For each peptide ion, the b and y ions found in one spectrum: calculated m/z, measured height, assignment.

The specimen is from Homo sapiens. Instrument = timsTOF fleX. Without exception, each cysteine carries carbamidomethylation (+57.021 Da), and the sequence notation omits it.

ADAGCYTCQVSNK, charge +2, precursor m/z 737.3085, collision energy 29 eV
575.315;100 y5
447.256;79 y4
258.108;52 b3
735.345;52 y6
348.188;47 y3
1126.429;46 b10
999.456;45 y8
836.393;37 y7
899.302;37 b8
739.272;31 b7
638.224;30 b6
1213.461;19 b11
1159.487;10 y9

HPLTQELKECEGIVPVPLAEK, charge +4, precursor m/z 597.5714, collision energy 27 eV
347.193;100 y3
753.451;97 y7
618.806;57 b10^2
711.838;57 b12^2
557.329;38 y5

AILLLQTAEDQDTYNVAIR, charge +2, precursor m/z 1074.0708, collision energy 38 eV
359.240;100 y3
411.297;68 b4
572.352;52 y5
1394.655;52 y12
953.567;50 b9
288.203;49 y2
524.381;48 b5
836.462;47 y7
652.439;45 b6
1412.727;42 b13
753.487;41 b7
824.524;41 b8
951.489;40 y8
1575.790;39 b14
1495.702;36 y13
1323.618;31 y11
458.309;30 y4
1623.761;23 y14
1068.594;21 b10
735.415;17 y6

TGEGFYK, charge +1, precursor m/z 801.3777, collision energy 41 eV
492.209;100 b5
514.266;79 y4
655.272;78 b6
643.309;74 y5
310.176;72 y2
700.330;38 y6
345.140;14 b4

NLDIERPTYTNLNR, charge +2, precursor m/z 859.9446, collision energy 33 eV
838.442;100 b7
881.448;60 y7
978.500;52 y8
741.389;48 b6
617.337;46 y5
1317.643;44 b11
1203.600;37 b10
516.289;28 y4
585.288;28 b5
1430.727;10 b12

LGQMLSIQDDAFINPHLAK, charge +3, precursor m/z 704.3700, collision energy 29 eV
841.449;100 y15^2
565.346;60 y5
1240.632;59 y11
1125.605;58 y10
620.820;53 y11^2
784.907;53 y14^2
299.171;50 b3
430.212;46 b4
741.391;46 y13^2
906.969;44 y16^2
543.296;43 b5
684.849;43 y12^2
999.509;42 y18^2
890.938;41 b16^2
470.274;39 y8^2
505.793;38 y9^2
218.150;35 y2
947.480;34 b17^2
970.999;33 y17^2
792.473;26 y7
679.389;25 y6
630.328;23 b6
1010.578;23 y9
1101.525;23 b10
939.541;20 y8
1319.630;16 b12
1368.691;14 y12
331.234;11 y3
1172.562;6 b11
743.412;5 b7

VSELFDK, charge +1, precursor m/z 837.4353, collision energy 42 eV
409.208;100 y3
262.140;81 y2
691.330;79 b6
522.292;77 y4
576.303;71 b5
429.234;62 b4
651.335;55 y5
738.367;24 y6

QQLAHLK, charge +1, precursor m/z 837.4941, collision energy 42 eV
397.256;100 y3
578.305;99 b5
468.293;98 y4
709.436;57 y6
370.208;48 b3
691.389;46 b6
581.377;10 y5